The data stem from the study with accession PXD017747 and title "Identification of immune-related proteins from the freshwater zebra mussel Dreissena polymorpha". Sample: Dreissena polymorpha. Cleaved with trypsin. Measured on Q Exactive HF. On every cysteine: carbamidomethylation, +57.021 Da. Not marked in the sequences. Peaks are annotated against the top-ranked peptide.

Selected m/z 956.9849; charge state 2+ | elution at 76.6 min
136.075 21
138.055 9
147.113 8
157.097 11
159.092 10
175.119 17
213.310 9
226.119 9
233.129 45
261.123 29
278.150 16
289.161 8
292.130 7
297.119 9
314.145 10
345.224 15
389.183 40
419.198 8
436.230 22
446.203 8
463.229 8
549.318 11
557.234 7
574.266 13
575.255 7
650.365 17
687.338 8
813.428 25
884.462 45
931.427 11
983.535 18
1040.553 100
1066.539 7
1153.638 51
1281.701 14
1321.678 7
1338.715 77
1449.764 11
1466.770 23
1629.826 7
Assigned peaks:
* 136.075 = Y immonium
* 157.097 = int. GV
* 175.119 = y1
* 233.129 = int. PY-CO
* 261.123 = int. PY
* 289.161 = y2
* 292.130 = int. YQ
* 314.145 = int. QGQ
* 389.183 = int. PYQ
* 419.198 = y3-NH3
* 436.230 = y3
* 446.203 = int. PYQG
* 549.318 = y4
* 557.234 = b5-H2O
* 574.266 = int. PYQGQ
* 575.255 = b5
* 650.365 = y5
* 813.428 = y6
* 884.462 = y7
* 983.535 = y8
* 1040.553 = y9
* 1153.638 = y10
* 1281.701 = y11
* 1321.678 = y12-NH3
* 1338.715 = y12
* 1449.764 = y13-NH3
* 1466.770 = y13
* 1629.826 = y14
Likeliest peptide: GEPYQGQLGVAYTIFNR (99%)
Modified residues: none | Elemental formula: C87H129N23O26 | Calculated monoisotopic mass: 1911.9479 Da | Precursor neutral mass: 1911.955 Da | Order taken from the database: G1-P3